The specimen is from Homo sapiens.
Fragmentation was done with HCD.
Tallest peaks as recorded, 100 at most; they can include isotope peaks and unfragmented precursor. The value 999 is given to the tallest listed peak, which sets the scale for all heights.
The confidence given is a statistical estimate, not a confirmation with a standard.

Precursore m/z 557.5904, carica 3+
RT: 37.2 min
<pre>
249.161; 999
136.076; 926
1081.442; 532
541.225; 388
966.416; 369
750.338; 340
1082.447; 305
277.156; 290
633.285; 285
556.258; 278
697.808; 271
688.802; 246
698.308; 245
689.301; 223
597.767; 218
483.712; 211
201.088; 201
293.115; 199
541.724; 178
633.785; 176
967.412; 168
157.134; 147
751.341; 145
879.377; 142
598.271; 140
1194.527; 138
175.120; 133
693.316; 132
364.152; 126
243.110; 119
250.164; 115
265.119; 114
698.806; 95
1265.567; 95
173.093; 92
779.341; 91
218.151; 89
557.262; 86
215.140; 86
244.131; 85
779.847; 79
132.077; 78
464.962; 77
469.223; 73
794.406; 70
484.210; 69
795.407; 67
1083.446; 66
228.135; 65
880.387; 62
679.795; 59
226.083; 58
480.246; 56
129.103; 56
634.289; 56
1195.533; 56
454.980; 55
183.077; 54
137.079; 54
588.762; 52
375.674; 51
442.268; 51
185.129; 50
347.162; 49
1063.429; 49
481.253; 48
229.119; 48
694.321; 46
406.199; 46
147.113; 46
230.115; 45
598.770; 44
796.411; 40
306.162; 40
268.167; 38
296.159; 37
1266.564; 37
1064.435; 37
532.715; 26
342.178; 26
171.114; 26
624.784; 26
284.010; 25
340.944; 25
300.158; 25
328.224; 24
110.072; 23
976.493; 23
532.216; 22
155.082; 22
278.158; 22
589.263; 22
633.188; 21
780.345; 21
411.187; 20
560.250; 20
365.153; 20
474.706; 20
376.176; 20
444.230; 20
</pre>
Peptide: LYEAIDSEGHSYMR
Chance of being right: 99%
Calculated mass: 1669.7406 Da
Precursor mass error: +5.2 ppm
Bond coverage: 12 of 13
Organism: Homo sapiens
Observed mass: 1669.749 Da
Order taken from the database: H10-S11
Peak annotations: immonium H = 110.072; immonium Y = 136.076; immonium Y isotope = 137.079; internal-AI-CO = 157.134; internal-EA-CO = 173.093; y(1) = 175.120; internal-EA-H2O = 183.077; internal-AI = 185.129; internal-EA = 201.088; internal-ID = 229.119; a(2) = 249.161; a(2) isotope = 250.164; internal-YE-CO = 265.119; b(2) = 277.156; b(2) isotope = 278.158; internal-YE = 293.115; internal-AID = 300.158; y(2) = 306.162; y(5)^2 = 347.162; internal-YEA = 364.152; internal-YEA isotope = 365.153; y(6)^2 = 375.674; y(6)^2 isotope = 376.176; b(3) = 406.199; y(3) = 469.223; y(8)-H2O^2 = 474.706; y(8)^2 = 483.712; y(8)^2 isotope = 484.210; y(9)-H2O^2 = 532.216; y(9)-NH3^2 = 532.715; y(9)^2 = 541.225; y(9)^2 isotope = 541.724; y(10)-H2O^2 = 588.762; y(10)-H2O^2 isotope = 589.263; y(10)^2 = 597.767; y(10)^2 isotope = 598.271; y(10)^2 2nd isotope = 598.770; y(11)^2 = 633.285; y(11)^2 isotope = 633.785; y(11)^2 2nd isotope = 634.289; y(12)-H2O^2 = 688.802; y(12)-H2O^2 isotope = 689.301; y(5) = 693.316; y(5) isotope = 694.321; y(12)^2 = 697.808; y(12)^2 isotope = 698.308; y(12)^2 2nd isotope = 698.806; y(6) = 750.338; y(6) isotope = 751.341; y(13)^2 = 779.341; y(13)^2 isotope = 779.847; y(13)^2 2nd isotope = 780.345; y(7) = 879.377; y(7) isotope = 880.387; y(8) = 966.416; y(8) isotope = 967.412; y(9)-H2O = 1063.429; y(9)-H2O isotope = 1064.435; y(9) = 1081.442; y(9) isotope = 1082.447; y(9) 2nd isotope = 1083.446; y(10) = 1194.527; y(10) isotope = 1195.533; y(11) = 1265.567; y(11) isotope = 1266.564